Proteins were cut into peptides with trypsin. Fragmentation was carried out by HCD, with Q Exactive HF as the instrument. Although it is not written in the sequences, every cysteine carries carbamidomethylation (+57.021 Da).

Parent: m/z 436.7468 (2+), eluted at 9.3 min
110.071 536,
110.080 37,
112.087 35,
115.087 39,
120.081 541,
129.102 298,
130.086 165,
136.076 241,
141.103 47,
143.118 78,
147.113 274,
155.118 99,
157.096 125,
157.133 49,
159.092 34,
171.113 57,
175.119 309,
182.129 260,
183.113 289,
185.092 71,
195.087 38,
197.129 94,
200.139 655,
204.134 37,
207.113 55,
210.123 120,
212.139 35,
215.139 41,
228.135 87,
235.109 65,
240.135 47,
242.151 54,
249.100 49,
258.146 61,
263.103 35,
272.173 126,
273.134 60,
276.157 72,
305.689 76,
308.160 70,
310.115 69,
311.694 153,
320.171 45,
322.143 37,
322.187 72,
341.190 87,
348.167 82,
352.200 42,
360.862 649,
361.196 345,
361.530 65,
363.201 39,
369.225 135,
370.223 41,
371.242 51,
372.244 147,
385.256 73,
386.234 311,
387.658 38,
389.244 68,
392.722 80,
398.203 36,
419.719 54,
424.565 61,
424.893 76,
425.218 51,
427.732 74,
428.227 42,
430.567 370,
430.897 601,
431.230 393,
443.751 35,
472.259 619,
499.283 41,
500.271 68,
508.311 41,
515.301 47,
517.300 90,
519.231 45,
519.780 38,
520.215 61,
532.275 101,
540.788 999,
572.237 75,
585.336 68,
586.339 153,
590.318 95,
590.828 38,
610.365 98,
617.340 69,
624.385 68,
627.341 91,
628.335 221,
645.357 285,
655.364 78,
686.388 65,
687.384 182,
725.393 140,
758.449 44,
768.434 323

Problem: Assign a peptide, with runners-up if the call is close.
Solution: NLQQLEK (99%)

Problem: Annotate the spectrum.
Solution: 147.11 -> y1 | 276.16 -> y2 | 389.24 -> y3 | 517.30 -> y4 | 645.36 -> y5 | 758.45 -> y6 | 228.14 -> b2 | 129.10 -> y1-H2O | 130.09 -> y1-NH3 | 258.15 -> y2-H2O | 499.28 -> y4-H2O | 500.27 -> y4-NH3 | 627.34 -> y5-H2O | 628.34 -> y5-NH3 | 210.12 -> b2-H2O | 200.14 -> a2 | 428.23 -> precursor-NH3++

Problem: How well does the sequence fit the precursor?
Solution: Taking 436.7454 as the calculated m/z, the error equals +3.1 ppm.

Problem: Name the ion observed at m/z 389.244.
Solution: You are looking at y3 at m/z 389.244, which corresponds to the last 3 residues (LEK), charge 1+.